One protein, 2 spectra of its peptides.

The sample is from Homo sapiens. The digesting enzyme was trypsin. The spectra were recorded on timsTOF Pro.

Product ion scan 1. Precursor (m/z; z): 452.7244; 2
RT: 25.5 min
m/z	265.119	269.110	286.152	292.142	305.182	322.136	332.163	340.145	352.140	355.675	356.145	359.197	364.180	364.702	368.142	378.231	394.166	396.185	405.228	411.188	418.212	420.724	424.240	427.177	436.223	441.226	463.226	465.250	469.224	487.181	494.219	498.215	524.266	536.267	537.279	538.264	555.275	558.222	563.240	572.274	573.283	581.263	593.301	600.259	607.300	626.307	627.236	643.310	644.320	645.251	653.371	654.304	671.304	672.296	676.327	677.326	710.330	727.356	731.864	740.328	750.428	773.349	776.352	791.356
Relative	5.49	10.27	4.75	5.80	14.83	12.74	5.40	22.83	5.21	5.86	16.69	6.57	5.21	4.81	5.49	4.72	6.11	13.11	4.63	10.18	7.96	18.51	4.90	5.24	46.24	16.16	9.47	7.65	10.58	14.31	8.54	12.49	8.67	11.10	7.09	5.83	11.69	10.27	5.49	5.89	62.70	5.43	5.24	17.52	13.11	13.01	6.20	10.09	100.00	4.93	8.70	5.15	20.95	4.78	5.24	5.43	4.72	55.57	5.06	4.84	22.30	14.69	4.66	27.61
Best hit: LM(+15.99)AHMASK
Certainty: 99%
Peak identities: 305.182 y3; 332.163 b3; 340.145 internal AHM; 364.180 y7-CH4SO 2+; 396.185 y7 2+; 405.228 b4-CH4SO; 418.212 y4-H2O; 420.724 prec-CH4SO 2+; 427.177 internal HMAS; 436.223 y4; 441.226 a4; 469.224 b4; 487.181 internal M(+15.99)AHM; 536.267 b5-CH4SO; 555.275 y5-H2O; 573.283 y5; 600.259 b5; 607.300 b6-CH4SO; 626.307 y6-H2O; 643.310 a6; 644.320 y6; 671.304 b6; 727.356 y7-CH4SO; 740.328 b7-H2O; 773.349 y7-H2O; 791.356 y7

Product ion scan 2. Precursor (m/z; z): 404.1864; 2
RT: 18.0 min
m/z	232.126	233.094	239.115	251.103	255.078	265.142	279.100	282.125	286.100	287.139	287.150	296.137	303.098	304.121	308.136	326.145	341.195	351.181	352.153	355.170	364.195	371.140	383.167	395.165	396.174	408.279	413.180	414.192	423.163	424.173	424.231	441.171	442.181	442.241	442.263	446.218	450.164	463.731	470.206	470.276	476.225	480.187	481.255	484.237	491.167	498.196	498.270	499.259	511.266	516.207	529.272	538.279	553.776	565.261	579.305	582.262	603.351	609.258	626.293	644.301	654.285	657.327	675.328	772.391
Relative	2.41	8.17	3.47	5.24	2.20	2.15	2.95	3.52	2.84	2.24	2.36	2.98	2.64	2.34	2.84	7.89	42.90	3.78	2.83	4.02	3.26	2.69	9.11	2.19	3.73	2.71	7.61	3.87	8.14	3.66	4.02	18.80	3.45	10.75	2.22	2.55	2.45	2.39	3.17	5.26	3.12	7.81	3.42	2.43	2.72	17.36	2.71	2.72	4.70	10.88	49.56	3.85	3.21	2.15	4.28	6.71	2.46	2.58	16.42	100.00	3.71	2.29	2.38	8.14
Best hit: YDSTHGK
Certainty: 90%
Peak identities: 239.115 internal TH; 251.103 a2; 265.142 y5 2+; 279.100 b2; 296.137 internal THG; 308.136 internal STH-H2O; 326.145 internal STH; 341.195 y3; 383.167 internal STHG; 424.231 y4-H2O; 441.171 internal DSTH; 442.241 y4; 511.266 y5-H2O; 529.272 y5; 626.293 y6-H2O; 644.301 y6

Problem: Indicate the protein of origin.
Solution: Glyceraldehyde-3-phosphate dehydrogenase (GAPDH, P04406).

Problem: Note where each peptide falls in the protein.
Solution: YDSTHGK (49-55), LMAHMASK (327-334).

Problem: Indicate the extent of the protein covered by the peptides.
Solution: 15 of its 335 residues (4%).